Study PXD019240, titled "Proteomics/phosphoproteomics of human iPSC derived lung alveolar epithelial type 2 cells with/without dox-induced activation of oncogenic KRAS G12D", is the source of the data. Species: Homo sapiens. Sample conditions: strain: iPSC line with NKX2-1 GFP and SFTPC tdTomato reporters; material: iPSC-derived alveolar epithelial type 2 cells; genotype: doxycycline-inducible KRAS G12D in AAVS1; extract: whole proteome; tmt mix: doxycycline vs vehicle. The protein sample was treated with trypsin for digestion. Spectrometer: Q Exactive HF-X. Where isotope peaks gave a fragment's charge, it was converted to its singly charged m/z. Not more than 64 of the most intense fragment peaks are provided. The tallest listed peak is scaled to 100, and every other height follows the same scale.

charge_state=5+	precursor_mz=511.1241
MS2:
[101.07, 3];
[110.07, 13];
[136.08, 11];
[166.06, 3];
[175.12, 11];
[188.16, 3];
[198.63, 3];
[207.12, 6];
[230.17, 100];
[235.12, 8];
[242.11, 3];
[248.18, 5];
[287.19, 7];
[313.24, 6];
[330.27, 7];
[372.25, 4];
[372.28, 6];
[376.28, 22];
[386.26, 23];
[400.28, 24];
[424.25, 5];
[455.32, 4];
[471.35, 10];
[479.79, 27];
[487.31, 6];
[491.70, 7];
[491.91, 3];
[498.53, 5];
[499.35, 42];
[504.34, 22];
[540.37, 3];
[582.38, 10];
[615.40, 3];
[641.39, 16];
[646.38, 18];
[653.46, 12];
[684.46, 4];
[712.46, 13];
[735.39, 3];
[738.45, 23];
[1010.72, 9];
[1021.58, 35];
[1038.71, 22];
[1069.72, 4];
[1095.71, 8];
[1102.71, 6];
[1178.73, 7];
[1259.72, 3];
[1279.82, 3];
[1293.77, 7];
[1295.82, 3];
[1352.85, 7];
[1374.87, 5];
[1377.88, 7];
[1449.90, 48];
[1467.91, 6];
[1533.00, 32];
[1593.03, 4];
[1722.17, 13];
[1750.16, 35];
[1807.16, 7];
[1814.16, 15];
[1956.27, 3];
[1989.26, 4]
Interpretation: (+229.16)-GLVM(+15.99)VK(+229.16)PGSIK(+229.16)PHQK(+229.16) - 99%
PTMs: a TMT 6/10/11-plex tag on the N-terminus, oxidation on M4, a TMT 6/10/11-plex tag on K6, a TMT 6/10/11-plex tag on K11 and a TMT 6/10/11-plex tag on K15 | Formula: C105[13C]16H207N25[15N]4O27S | Precursor error: -0.5 ppm | Intensity explained: 63% | Bond coverage: 13 of 14 | Protein's organism: Homo sapiens | Stretches of unproven order: S9-I10
Explained peaks: 376.28 (y1) | 504.34 (y2) | 641.39 (y3) | 738.45 (y4) | 1095.71 (y5) | 1295.82 (y7) | 1352.85 (y8) | 1449.90 (y9) | 1807.16 (y10) | 287.19 (b1) | 400.28 (b2) | 499.35 (b3) | 646.38 (b4) | 1102.71 (b6) | 1814.16 (b11) | 487.31 (y2-NH3) | 1989.26 (y12-CH4SO) | 582.38 (b4-CH4SO) | 1038.71 (b6-CH4SO) | 1279.82 (b9-CH4SO) | 1750.16 (b11-CH4SO) | 372.28 (a2) | 471.35 (a3) | 242.11 (internal PGS) | 615.40 (internal GSIK(+229.16)) | 712.46 (internal PGSIK(+229.16)) | 101.07 (imm Q) | 110.07 (imm H) | 230.17 (cleaved tag)